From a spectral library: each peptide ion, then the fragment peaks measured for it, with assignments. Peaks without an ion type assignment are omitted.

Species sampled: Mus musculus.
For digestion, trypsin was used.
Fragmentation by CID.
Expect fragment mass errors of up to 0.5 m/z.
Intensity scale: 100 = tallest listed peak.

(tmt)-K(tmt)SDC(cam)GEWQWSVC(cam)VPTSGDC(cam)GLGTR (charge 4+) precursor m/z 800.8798
<pre>
561.2, 100 <y11(2+)>
1120.5, 63 <y11>
783.8, 56 <y15(2+)>
911.9, 55 <b11(2+)>
661.8, 46 <b7(2+)>
818.9, 31 <b9(2+)>
835.3, 23 <y8>
1102.5, 17 <y11-18>
1103.6, 13 <y11-18 isotope>
333.3, 11 <y3>
778.3, 9 <y7>
836.3, 9 <y8 isotope>
663.2, 6 <y6>
610.3, 5 <y12(2+)>
739.8, 5 <y14(2+)>
</pre>
Assignment confidence: very high, 99%

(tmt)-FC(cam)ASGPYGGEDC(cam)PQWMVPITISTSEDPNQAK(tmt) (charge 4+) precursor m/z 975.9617
<pre>
1086.6, 100 <b17(2+)>
1037.0, 47 <b16(2+)>
901.3, 47 <y6>
786.3, 45 <y5>
1186.5, 42 <y19(2+)>
1530.5, 41 <b12>
1531.5, 41 <b12 isotope>
878.5, 39 <b14(2+)>
765.9, 27 <b12(2+)>
1012.3, 26 <b7>
1289.9, 24 <b21-18(2+) or b21-17(2+)>
914.9, 23 <y15(2+)>
376.2, 23 <y1>
1013.2, 21 <b7 isotope>
902.4, 20 <y6 isotope>
752.2, 17 <b5>
608.2, 17 <b3>
685.9, 16 <b11(2+)>
1117.4, 14 <y8>
695.1, 13 <b4>
451.2, 12 <y6(2+)>
1370.5, 12 <b11>
653.3, 11 <y10(2+)>
1255.4, 11 <b10>
1305.5, 11 <y10>
</pre>
Assignment confidence: very high, 99%

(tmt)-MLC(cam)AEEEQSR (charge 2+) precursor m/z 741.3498
<pre>
732.5, 100 <parent-18(2+)>
834.3, 75 <b5>
1092.4, 63 <b7>
1121.6, 63 <y9>
963.4, 55 <b6>
519.3, 50 <y4>
648.2, 40 <y5>
1008.3, 38 <y8>
361.2, 32 <b1>
474.3, 30 <b2>
634.3, 27 <b3>
848.4, 21 <y7>
1220.5, 20 <b8>
390.3, 20 <y3>
1307.6, 17 <b9>
777.2, 12 <y6>
333.3, 8 <a1>
964.4, 7 <b6 isotope>
1093.2, 7 <b7 isotope>
649.1, 6 <y5 isotope>
1009.2, 6 <y8 isotope>
446.3, 6 <a2>
835.4, 5 <b5 isotope>
1064.5, 5 <a7>
1289.6, 5 <b9-18>
</pre>
Assignment confidence: very high, 99%

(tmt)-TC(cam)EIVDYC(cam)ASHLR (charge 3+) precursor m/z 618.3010
<pre>
612.2, 100 <parent-18(3+)>
947.4, 84 <b6>
583.3, 75 <y5>
733.0, 64 <b4>
592.1, 59 <a3>
453.7, 56 <y7(2+)>
512.1, 43 <y4>
743.1, 43 <y6>
1021.1, 32 <y8>
839.6, 31 <b12(2+)>
832.2, 31 <b5>
560.9, 28 <y9(2+)>
511.1, 23 <y8(2+)>
906.1, 22 <y7>
783.1, 21 <b11(2+)>
491.1, 15 <b2>
372.3, 12 <y6(2+)>
734.2, 11 <b4 isotope>
</pre>
Assignment confidence: very high, 99%